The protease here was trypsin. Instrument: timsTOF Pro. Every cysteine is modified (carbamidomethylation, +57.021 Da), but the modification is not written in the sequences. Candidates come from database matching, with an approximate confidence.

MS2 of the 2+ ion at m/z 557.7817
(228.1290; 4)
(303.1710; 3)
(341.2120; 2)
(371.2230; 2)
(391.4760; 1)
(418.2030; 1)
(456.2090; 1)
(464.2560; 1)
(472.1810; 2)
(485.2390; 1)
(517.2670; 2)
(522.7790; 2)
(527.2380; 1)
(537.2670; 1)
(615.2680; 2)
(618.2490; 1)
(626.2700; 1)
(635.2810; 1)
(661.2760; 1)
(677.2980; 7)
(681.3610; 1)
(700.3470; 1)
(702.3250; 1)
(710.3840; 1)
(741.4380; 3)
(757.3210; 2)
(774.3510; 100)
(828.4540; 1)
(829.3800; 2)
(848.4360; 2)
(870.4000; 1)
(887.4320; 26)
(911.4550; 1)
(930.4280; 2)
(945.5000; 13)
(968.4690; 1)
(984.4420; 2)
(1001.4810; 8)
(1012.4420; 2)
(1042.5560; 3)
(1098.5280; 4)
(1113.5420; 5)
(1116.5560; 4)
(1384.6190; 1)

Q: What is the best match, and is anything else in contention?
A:
1) INLPCVDQR (very strong)

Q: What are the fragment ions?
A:
b2 228.1290
y2 303.1710
b3 341.2120
y3 418.2030
int. PCVD 472.1810
y4 517.2670
y5 677.2980
y6-NH3 757.3210
y6 774.3510
y7-NH3 870.4000
y7 887.4320
y8-NH3 984.4420
y8 1001.4810

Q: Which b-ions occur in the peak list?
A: b2 and b3.

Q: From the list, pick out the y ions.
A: y2, y3, y4, y5, y6, y7 and y8.